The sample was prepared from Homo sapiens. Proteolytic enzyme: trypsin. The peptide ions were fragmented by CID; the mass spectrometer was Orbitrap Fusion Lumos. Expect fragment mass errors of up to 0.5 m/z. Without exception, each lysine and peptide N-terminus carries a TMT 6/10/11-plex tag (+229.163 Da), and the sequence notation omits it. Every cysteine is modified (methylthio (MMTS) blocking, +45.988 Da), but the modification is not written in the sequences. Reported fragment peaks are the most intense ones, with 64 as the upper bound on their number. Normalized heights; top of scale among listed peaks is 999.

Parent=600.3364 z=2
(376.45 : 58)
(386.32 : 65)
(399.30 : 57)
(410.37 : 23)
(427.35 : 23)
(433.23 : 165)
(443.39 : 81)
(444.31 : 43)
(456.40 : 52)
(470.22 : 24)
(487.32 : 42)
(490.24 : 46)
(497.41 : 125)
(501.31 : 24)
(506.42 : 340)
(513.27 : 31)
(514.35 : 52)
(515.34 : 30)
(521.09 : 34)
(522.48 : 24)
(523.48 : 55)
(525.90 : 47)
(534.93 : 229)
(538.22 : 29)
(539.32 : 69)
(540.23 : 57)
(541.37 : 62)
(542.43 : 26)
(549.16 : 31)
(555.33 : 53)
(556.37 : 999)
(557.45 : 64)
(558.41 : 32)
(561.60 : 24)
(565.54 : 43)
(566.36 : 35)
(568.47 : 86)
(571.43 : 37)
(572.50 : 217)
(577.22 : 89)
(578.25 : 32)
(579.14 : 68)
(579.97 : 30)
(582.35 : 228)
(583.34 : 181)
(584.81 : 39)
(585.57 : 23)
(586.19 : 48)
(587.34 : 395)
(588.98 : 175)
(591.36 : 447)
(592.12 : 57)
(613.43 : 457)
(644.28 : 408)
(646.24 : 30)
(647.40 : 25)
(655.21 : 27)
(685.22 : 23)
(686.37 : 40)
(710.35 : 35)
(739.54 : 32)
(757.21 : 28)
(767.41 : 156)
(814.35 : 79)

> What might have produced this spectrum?
GVGLGPGPM[+15.9949]GL (very likely, 85%); GVGLGPGP[+15.9949]MGL (long shot, 15%)
The peaks do not settle the modification site.

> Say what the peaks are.
b_2 = 386.32, y_4 = 433.23, b_3 = 443.39, y_5 = 490.24, b_4 = 556.37, b_4 isotope = 557.45, y_6 = 587.34, p-H2O++ = 591.36, b_5 = 613.43, y_7 = 644.28, b_7 = 767.41

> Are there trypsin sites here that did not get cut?
No site was missed.